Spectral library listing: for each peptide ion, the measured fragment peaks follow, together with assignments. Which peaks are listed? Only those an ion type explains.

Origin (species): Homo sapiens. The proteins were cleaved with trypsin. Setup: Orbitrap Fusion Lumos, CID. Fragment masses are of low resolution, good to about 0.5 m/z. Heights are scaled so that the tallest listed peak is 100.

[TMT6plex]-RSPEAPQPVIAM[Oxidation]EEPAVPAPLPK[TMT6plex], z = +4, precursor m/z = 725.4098
342.5 21 y4 2+
376.3 8 y1
426.6 70 y6 2+
473.3 40 y2 or b2
498.6 21 b7 2+
560.2 11 y9 2+
653.2 27 b10 2+
688.6 21 b11 2+
850.5 13 b6-NH3
851.7 100 y6
891.3 49 b14 2+
975.4 31 b16 2+
1025.0 96 b17 2+
Est. probability: 99%

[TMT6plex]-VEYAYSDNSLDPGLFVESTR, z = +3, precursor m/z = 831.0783
363.2 9 y3
492.3 22 y4
503.6 77 y9 2+
561.1 12 y10 2+
591.4 25 y5
592.4 8 y5 M+1
617.4 9 y11 2+
677.7 75 b10-H2O 2+
686.6 15 b10 2+
692.4 20 b4
693.5 8 b4 M+1
738.5 56 y6
739.4 25 y6 M+1
744.2 22 b11 2+
851.5 13 y7
855.5 41 b5
856.5 20 b5 M+1
877.4 18 b14 2+
942.5 12 b6
943.4 8 b6 M+1
950.9 9 b15 2+
1005.7 100 y9
1006.6 68 y9 M+1
1057.6 7 b7
1120.7 50 y10
1171.7 8 b8
1240.7 11 b9-H2O
1371.7 10 b10
1486.7 26 b11
Est. probability: 99%